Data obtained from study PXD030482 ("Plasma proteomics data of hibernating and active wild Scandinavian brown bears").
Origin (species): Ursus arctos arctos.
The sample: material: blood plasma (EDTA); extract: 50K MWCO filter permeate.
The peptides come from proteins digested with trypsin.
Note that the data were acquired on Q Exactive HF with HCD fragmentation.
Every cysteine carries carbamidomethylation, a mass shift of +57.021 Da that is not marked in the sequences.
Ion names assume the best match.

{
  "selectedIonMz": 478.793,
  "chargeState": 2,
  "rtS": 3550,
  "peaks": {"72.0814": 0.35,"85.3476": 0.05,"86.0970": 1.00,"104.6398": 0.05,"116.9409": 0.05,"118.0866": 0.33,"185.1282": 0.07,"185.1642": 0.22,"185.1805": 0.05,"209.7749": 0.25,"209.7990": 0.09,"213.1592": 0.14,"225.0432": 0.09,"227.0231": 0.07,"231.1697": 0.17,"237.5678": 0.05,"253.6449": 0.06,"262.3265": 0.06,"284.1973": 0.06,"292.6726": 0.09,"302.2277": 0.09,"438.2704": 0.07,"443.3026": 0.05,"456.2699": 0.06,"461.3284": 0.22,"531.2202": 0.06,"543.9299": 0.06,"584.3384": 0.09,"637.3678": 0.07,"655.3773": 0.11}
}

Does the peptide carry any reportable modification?
No.

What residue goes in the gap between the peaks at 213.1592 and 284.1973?
Gap of 71.0381 observed, consistent with residue mass 71.0371 for alanine (A).

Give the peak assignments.
- 118.0866: y1 +V
- 231.1697: y2 +L
- 213.1592: b2 +LV
- 284.1973: b3 +A
- 584.3384: b6 +TAQ
- 655.3773: b7 +A
- 438.2704: b5-H2O
- 637.3678: b7-H2O
- 185.1642: a2
- 185.1282: int. AL
- 72.0814: imm(V)
- 86.0970: imm(L/I)

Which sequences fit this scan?
LVATAQAALV
Conf.: 0.99
Lower-ranked matches: none in contention